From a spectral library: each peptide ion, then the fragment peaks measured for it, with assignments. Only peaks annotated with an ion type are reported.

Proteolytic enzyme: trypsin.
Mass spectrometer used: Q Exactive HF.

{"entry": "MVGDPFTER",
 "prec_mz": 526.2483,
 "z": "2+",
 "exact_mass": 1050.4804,
 "peaks": [[175.118, 0.11, "y1"], [203.121, 0.71, "a2"], [231.116, 0.10, "b2"], [245.129, 0.02, "internal PF"], [272.124, 0.07, "internal VGD"], [325.167, 0.02, "y5^2"], [388.182, 0.02, "y3-17"], [405.207, 0.02, "y3"], [552.279, 0.02, "y4"], [631.318, 0.03, "y5-18"], [649.329, 1.00, "y5"], [821.377, 0.24, "y7"], [920.451, 0.03, "y8"]]}
Match confidence: near certain, 99%

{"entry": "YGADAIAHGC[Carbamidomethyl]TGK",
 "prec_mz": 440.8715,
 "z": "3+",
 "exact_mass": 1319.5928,
 "peaks": [[157.134, 0.14, "internal AI-28"], [159.076, 0.09, "internal TG"], [185.127, 0.07, "internal AI"], [187.072, 0.12, "internal AD"], [193.097, 0.24, "a2"], [204.134, 0.32, "y2"], [209.104, 0.09, "internal AH"], [221.092, 0.40, "b2"], [244.092, 0.90, "internal GAD"], [258.109, 0.29, "internal ADA"], [266.124, 0.11, "internal AHG"], [305.181, 0.24, "y3"], [315.129, 0.56, "internal GADA"], [330.150, 0.30, "y6^2"], [365.668, 0.13, "y7^2"], [457.728, 0.13, "y9^2"], [465.213, 0.12, "y4"], [515.244, 0.10, "y10^2"], [522.231, 0.78, "y5"], [659.292, 0.73, "y6"], [730.327, 1.00, "y7"], [843.420, 0.15, "y8"], [1029.478, 0.10, "y10"]]}
Match confidence: near certain, 99%

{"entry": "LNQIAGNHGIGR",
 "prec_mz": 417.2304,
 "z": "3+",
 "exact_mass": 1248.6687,
 "peaks": [[175.119, 0.39, "y1"], [211.107, 0.12, "b2-17"], [228.135, 0.10, "b2"], [232.140, 0.18, "y2"], [243.109, 0.20, "internal NQ"], [270.155, 0.39, "y5^2"], [327.177, 0.11, "y6^2"], [339.163, 0.10, "b3-17"], [347.174, 0.16, "y7-17^2"], [382.693, 0.15, "y8-17^2"], [391.207, 0.60, "y8^2"], [402.244, 0.99, "y4"], [539.302, 0.21, "y5"], [710.368, 0.21, "y7"], [781.403, 1.00, "y8"]]}
Match confidence: near certain, 99%